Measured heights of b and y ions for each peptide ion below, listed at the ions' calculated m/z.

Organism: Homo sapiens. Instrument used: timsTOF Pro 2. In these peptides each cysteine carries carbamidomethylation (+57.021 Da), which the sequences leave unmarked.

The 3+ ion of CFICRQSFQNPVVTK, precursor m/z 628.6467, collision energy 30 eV
• add_peak(248.160, 4900) = y2
• add_peak(308.106, 1781) = b2
• add_peak(347.229, 5586) = y3
• add_peak(369.165, 5630) = b5++
• add_peak(421.190, 3118) = b3
• add_peak(476.710, 3726) = b7++
• add_peak(543.350, 3967) = y5
• add_peak(550.244, 4292) = b8++
• add_peak(614.273, 10000) = b9++
• add_peak(652.359, 4697) = y11++
• add_peak(657.393, 3118) = y6
• add_peak(671.295, 4534) = b10++
• add_peak(719.821, 4170) = b11++
• add_peak(732.375, 8140) = y12++
• add_peak(769.356, 5342) = b12++
• add_peak(785.452, 2389) = y7
• add_peak(788.917, 9839) = y13++
• add_peak(862.451, 3928) = y14++
• add_peak(865.381, 2307) = b6
• add_peak(932.520, 4697) = y8
• add_peak(952.413, 2834) = b7
• add_peak(1019.552, 2671) = y9
• add_peak(1099.481, 1943) = b8
• add_peak(1227.540, 2429) = b9

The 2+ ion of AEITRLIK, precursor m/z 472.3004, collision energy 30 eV
• add_peak(201.087, 2788) = b2
• add_peak(260.197, 3220) = y2
• add_peak(314.171, 544) = b3
• add_peak(373.281, 2018) = y3
• add_peak(415.219, 1406) = b4
• add_peak(529.382, 1610) = y4
• add_peak(571.320, 4626) = b5
• add_peak(630.430, 9614) = y5
• add_peak(684.404, 8369) = b6
• add_peak(743.514, 10000) = y6
• add_peak(797.488, 3491) = b7
• add_peak(872.556, 3083) = y7

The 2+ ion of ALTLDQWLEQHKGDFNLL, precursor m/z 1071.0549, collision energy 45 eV
• add_peak(286.176, 1875) = b3
• add_peak(514.287, 1571) = b5
• add_peak(678.346, 1115) = y6
• add_peak(806.441, 1689) = y7
• add_peak(828.425, 574) = b7
• add_peak(1070.552, 169) = b9
• add_peak(1071.558, 10000) = y9